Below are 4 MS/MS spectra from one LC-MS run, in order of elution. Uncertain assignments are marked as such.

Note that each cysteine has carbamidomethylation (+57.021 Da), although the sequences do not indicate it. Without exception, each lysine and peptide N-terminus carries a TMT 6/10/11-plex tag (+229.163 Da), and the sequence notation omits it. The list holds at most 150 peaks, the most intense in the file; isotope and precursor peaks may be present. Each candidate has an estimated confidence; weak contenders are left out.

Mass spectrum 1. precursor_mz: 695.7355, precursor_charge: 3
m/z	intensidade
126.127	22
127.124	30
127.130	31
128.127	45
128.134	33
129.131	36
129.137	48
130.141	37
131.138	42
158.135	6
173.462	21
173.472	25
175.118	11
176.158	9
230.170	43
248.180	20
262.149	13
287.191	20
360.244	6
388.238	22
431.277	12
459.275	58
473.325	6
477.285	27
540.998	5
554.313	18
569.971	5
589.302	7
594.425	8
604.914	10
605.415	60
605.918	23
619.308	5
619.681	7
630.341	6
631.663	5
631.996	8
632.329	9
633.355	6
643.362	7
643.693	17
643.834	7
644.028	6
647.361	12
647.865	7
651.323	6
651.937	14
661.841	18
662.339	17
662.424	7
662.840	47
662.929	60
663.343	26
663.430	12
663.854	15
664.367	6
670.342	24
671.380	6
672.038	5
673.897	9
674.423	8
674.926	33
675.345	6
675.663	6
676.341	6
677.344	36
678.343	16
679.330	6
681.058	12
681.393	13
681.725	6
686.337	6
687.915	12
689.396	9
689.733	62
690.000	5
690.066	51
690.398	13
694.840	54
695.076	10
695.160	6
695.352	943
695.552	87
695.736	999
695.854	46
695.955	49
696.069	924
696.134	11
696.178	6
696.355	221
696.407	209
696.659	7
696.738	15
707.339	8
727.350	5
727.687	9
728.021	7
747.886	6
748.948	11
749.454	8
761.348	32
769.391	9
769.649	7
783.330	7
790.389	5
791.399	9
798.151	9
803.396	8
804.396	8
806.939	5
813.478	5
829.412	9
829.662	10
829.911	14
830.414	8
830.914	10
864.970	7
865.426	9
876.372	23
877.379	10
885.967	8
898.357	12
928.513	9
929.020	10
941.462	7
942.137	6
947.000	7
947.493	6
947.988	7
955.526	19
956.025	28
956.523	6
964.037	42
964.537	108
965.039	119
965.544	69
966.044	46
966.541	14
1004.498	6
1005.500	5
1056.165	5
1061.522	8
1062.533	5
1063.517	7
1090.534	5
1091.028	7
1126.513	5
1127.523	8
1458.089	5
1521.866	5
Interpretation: TEEGDDKKPK + a sodium ion in place of a proton (+21.982 Da) (site open)
Estimated confidence: 40%
Annotation: 126.127 tag reporter; 127.124 tag reporter; 127.130 tag reporter; 128.127 tag reporter; 128.134 tag reporter; 129.131 tag reporter; 129.137 tag reporter; 130.141 tag reporter; 131.138 tag reporter; 230.170 tag ion; 473.325 y2; 589.302 b3; 594.425 y4²⁺; 619.308 b7-H2O²⁺; 662.929 y5²⁺; 663.430 y5²⁺ M+1; 689.733 p-H2O³⁺; 690.066 p-H2O³⁺ M+1; 690.398 p-H2O³⁺ M+2; 695.736 p³⁺; 696.069 p³⁺ M+1; 748.948 y7²⁺; 749.454 y7²⁺ M+1; 761.348 b5; 806.939 b8²⁺; 813.478 y8²⁺; 898.357 b6

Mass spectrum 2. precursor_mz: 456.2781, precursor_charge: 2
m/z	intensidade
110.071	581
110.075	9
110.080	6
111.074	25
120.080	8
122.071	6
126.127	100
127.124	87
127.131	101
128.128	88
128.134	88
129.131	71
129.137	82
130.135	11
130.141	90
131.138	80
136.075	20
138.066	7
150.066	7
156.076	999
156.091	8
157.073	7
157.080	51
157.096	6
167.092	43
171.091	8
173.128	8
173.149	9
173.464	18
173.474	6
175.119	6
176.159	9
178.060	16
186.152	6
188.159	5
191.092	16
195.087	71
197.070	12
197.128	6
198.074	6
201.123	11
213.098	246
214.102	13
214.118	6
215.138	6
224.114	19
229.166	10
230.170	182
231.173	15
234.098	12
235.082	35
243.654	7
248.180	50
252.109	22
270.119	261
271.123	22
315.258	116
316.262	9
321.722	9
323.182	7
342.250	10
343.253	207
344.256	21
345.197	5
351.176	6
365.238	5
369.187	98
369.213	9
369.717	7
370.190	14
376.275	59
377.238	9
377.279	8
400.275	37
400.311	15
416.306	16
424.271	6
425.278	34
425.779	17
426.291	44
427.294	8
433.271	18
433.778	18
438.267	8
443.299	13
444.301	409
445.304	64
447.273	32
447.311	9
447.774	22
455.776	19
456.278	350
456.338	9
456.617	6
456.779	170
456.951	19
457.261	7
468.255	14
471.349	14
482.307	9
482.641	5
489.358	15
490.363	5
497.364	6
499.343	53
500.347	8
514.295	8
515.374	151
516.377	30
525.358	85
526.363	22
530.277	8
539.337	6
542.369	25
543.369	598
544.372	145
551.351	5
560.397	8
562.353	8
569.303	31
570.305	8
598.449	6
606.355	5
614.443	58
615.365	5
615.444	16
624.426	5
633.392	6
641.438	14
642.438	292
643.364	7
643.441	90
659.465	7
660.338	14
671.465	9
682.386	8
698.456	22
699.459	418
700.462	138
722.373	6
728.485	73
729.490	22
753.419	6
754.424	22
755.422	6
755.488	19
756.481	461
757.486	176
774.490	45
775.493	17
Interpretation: ITVVGGH
Estimated confidence: 99%
Chemical formula: C38[13C]4H71N10[15N]O11; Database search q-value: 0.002
Annotation: 110.071 immonium H; 111.074 immonium H M+1; 126.127 tag reporter; 127.124 tag reporter; 127.131 tag reporter; 128.128 tag reporter; 128.134 tag reporter; 129.131 tag reporter; 129.137 tag reporter; 130.135 tag reporter; 130.141 tag reporter; 131.138 tag reporter; 138.066 y1-H2O; 156.076 y1; 157.080 y1 M+1; 157.096 internal VG; 173.128 internal TV-CO; 195.087 y2-H2O; 201.123 internal TV; 213.098 y2; 214.102 y2 M+1; 214.118 internal VGG; 230.170 tag ion; 231.173 tag ion M+1; 252.109 y3-H2O; 270.119 y3; 271.123 y3 M+1; 315.258 a1; 316.262 a1 M+1; 343.253 b1; 344.256 b1 M+1; 351.176 y4-H2O; 369.187 y4; 370.190 y4 M+1; 416.306 a2; 426.291 b2-H2O; 427.294 b2-H2O M+1; 444.301 b2; 445.304 b2 M+1; 447.273 p-H2O²⁺; 447.774 p-H2O²⁺ M+1; 456.278 p²⁺; 456.779 p²⁺ M+1; 468.255 y5; 515.374 a3; 516.377 a3 M+1; 525.358 b3-H2O; 526.363 b3-H2O M+1; 543.369 b3; 544.372 b3 M+1; 569.303 y6; 570.305 y6 M+1; 614.443 a4; 615.444 a4 M+1; 624.426 b4-H2O; 642.438 b4; 643.441 b4 M+1; 671.465 a5; 699.459 b5; 700.462 b5 M+1; 728.485 a6; 729.490 a6 M+1; 756.481 b6; 757.486 b6 M+1

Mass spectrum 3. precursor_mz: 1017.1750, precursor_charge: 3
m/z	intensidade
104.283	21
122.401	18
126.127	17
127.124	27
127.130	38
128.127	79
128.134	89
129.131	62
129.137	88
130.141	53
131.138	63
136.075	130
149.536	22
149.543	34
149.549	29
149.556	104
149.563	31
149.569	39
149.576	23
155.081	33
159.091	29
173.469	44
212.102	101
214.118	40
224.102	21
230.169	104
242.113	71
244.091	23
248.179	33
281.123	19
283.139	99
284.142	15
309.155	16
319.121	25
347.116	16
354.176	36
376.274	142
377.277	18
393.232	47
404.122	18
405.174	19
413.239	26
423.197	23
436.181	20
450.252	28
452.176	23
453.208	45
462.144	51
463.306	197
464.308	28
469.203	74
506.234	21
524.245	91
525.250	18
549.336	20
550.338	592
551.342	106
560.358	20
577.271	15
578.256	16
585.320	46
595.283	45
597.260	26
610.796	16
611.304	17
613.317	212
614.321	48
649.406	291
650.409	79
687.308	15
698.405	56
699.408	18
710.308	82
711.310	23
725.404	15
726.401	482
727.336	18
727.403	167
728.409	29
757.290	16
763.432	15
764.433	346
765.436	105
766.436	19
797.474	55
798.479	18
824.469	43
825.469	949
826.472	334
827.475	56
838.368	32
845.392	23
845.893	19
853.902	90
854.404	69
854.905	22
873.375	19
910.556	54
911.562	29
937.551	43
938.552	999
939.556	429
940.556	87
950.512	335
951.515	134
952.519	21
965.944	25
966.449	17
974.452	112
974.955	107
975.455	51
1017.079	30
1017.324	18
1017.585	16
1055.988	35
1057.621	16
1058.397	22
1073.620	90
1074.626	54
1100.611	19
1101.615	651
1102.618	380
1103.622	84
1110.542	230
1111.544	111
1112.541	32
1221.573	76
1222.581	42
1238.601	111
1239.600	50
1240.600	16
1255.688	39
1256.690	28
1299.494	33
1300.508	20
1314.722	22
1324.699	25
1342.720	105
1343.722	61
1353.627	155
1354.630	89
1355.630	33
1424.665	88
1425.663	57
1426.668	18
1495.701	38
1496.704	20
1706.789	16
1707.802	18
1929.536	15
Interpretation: YGYIVIYPGSPNAADQCWDVSSK at M+1
Estimated confidence: 99%
Chemical formula: C133[13C]8H208N30[15N]2O41S; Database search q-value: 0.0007
Annotation: 126.127 tag reporter; 127.124 tag reporter; 127.130 tag reporter; 128.127 tag reporter; 128.134 tag reporter; 129.131 tag reporter; 129.137 tag reporter; 130.141 tag reporter; 131.138 tag reporter; 136.075 immonium Y; 155.081 internal PG; 159.091 immonium W; 212.102 internal PN; 224.102 internal PGS-H2O; 230.169 tag ion; 242.113 internal PGS; 244.091 internal DQ; 283.139 internal PNA; 284.142 internal PNA M+1; 319.121 internal CW-CO; 347.116 internal CW; 354.176 internal PNAA; 376.274 y1; 377.277 y1 M+1; 393.232 b1; 404.122 internal DQC; 405.174 internal YPGS; 450.252 b2; 453.208 internal PGSPN; 462.144 internal CWD; 463.306 y2; 464.308 y2 M+1; 469.203 internal PNAAD; 524.245 internal PGSPNA; 525.250 internal PGSPNA M+1; 550.338 y3; 551.342 y3 M+1; 585.320 a3; 597.260 internal PNAADQ; 610.796 y8-H2O²⁺; 613.317 b3; 614.321 b3 M+1; 649.406 y4; 650.409 y4 M+1; 698.405 a4; 699.408 a4 M+1; 726.401 b4; 727.403 b4 M+1; 728.409 b4 M+2; 764.433 y5; 765.436 y5 M+1; 766.436 y5 M+2; 797.474 a5; 798.479 a5 M+1; 825.469 b5; 826.472 b5 M+1; 827.475 b5 M+2; 845.392 y13-NH3²⁺; 845.893 y13-NH3²⁺ M+1; 853.902 y13²⁺; 854.404 y13²⁺ M+1; 854.905 y13²⁺ M+2; 910.556 a6; 911.562 a6 M+1; 938.552 b6; 939.556 b6 M+1; 940.556 b6 M+2; 950.512 y6; 951.515 y6 M+1; 952.519 y6 M+2; 965.944 y16-NH3²⁺; 966.449 y16-NH3²⁺ M+1; 974.452 y16²⁺; 974.955 y16²⁺ M+1; 975.455 y16²⁺ M+2; 1055.988 y17²⁺; 1073.620 a7; 1074.626 a7 M+1; 1101.615 b7; 1102.618 b7 M+1; 1103.622 b7 M+2; 1110.542 y7; 1111.544 y7 M+1; 1112.541 y7 M+2; 1221.573 y8-NH3; 1222.581 y8-NH3 M+1; 1238.601 y8; 1239.600 y8 M+1; 1240.600 y8 M+2; 1255.688 b9; 1256.690 b9 M+1; 1314.722 a10; 1324.699 b10-H2O; 1342.720 b10; 1343.722 b10 M+1; 1353.627 y9; 1354.630 y9 M+1; 1355.630 y9 M+2; 1424.665 y10; 1425.663 y10 M+1; 1426.668 y10 M+2; 1495.701 y11; 1496.704 y11 M+1; 1706.789 y13; 1707.802 y13 M+1

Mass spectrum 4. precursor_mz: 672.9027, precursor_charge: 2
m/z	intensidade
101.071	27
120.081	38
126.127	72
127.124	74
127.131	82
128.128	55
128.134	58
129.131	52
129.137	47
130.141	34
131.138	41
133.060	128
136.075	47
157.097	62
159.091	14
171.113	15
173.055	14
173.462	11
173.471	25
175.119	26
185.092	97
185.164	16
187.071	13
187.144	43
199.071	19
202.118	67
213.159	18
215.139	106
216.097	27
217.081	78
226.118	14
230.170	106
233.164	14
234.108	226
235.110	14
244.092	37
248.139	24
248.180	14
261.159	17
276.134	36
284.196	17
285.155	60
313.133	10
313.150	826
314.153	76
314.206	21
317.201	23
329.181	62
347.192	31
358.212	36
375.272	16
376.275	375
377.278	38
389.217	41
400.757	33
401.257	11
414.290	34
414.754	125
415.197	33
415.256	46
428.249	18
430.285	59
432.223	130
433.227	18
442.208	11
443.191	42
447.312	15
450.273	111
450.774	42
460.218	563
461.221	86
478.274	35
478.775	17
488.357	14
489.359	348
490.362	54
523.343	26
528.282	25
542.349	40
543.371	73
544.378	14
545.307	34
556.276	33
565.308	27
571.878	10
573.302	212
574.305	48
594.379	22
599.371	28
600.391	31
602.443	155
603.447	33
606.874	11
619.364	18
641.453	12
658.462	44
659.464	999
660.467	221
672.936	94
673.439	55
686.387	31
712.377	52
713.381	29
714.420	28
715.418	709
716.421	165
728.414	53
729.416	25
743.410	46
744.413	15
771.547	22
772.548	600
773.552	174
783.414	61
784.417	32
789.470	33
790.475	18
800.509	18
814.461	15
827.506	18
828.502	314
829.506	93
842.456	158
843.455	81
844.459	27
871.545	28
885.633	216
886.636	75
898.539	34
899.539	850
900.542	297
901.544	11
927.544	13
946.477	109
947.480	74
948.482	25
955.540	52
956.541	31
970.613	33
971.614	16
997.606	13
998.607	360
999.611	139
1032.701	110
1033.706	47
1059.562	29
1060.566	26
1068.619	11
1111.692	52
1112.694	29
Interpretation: SILGDIAVLTN
Estimated confidence: 90%
Chemical formula: C57[13C]4H106N13[15N]O19; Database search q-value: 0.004
Annotation: 126.127 tag reporter; 127.124 tag reporter; 127.131 tag reporter; 128.128 tag reporter; 128.134 tag reporter; 129.131 tag reporter; 129.137 tag reporter; 130.141 tag reporter; 131.138 tag reporter; 133.060 y1; 216.097 y2-H2O; 217.081 y2-NH3; 230.170 tag ion; 234.108 y2; 235.110 y2 M+1; 284.196 internal ILG; 314.206 internal VLT; 317.201 b1; 329.181 y3-H2O; 347.192 y3; 428.249 y4-H2O; 430.285 b2; 543.371 b3; 544.378 b3 M+1; 600.391 b4; 715.418 b5; 716.421 b5 M+1; 800.509 a6; 828.502 b6; 829.506 b6 M+1; 871.545 a7; 899.539 b7; 900.542 b7 M+1; 901.544 b7 M+2; 970.613 a8; 971.614 a8 M+1; 998.607 b8; 999.611 b8 M+1; 1111.692 b9; 1112.694 b9 M+1

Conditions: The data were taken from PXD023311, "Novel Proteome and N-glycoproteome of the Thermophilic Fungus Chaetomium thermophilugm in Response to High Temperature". The sample material stems from Thermochaetoides thermophila. Sample details: strain: CGMCC 3.17990; material: mycelium; medium: CCM medium; time: 3 days growth; temperature: 30, 50 and 55 °C mixed in one TMT set; fraction: 10. Protease for the digest: trypsin. Mass spectrometer Q Exactive Plus, fragmentation HCD.